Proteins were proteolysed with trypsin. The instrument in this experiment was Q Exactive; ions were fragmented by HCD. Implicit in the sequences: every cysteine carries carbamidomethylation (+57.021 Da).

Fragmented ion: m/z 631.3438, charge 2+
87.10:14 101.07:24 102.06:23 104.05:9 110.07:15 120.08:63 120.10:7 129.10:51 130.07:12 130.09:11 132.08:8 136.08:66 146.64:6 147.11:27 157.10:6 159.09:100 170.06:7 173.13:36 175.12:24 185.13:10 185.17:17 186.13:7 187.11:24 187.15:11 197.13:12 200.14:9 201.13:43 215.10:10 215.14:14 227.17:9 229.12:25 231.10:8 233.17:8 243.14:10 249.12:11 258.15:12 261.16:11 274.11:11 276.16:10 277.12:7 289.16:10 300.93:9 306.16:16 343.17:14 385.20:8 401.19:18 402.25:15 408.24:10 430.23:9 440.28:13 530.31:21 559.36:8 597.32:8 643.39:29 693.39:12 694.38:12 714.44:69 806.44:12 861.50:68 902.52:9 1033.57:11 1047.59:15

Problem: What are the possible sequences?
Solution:
  DVWFALQLNR - 90%

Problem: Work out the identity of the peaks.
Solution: immonium Q = 101.07, immonium F = 120.08, immonium W = 159.09, y1 = 175.12, a2 = 187.11, b2 = 215.10, b3 = 401.19, y3 = 402.25, y4 = 530.31, y5 = 643.39, y6 = 714.44, y7 = 861.50, y8 = 1047.59